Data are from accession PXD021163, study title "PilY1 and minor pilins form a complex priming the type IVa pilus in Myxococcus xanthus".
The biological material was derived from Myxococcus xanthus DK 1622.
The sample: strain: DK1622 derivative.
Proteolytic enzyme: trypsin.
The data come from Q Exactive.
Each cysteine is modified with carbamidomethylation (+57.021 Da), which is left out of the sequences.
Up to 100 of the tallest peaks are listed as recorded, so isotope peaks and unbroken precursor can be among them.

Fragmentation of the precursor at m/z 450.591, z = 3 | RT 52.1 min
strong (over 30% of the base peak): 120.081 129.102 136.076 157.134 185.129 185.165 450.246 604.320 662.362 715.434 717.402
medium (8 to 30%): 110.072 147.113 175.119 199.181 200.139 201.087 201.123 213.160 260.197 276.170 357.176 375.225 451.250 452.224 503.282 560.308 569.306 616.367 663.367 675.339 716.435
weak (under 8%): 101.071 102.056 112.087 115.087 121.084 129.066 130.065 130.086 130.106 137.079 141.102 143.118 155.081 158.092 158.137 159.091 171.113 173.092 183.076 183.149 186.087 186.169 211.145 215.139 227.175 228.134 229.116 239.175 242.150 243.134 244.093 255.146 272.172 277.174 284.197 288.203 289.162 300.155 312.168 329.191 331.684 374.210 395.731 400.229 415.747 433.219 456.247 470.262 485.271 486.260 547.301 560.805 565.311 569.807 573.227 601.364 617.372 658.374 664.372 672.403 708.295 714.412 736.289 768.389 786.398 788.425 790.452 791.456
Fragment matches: {"175.119": "y1 +R", "289.162": "y3 +GG", "452.224": "y4 +Y", "565.311": "y5 +L", "662.362": "y6 +P", "331.684": "y6^2", "790.452": "y7 +K", "395.731": "y7^2", "569.306": "y10^2 +EAF", "213.160": "b2 +LV", "560.308": "b5 +EAF", "158.092": "y1-NH3", "185.165": "a2", "300.155": "internal VEA", "374.210": "internal PLY", "102.056": "imm E", "112.087": "imm R-NH3", "120.081": "imm F", "136.076": "imm Y", "121.084": "imm F 13C", "137.079": "imm Y 13C", "186.169": "a2 13C", "569.807": "y10^2 13C", "663.367": "y6 13C", "664.372": "y6 13C2", "791.456": "y7 13C"}
Rank 1: LVEAFKPLYGGR, 99%
Chemical formula: C64H100N16O16; Calculated mass: 1348.7503 Da; Backbone bonds with an ion: 7 of 11; Species: Myxococcus xanthus; Residues whose order the peaks leave open: L1-V2, E3-F5
Likely also present: ALVLQDLK, charge 2, m/z 450.28; its peaks: y1 147.113, b2 185.129, y2 260.197, b3 284.197, y3 375.225, y4 503.282, y5 616.367, y6 715.434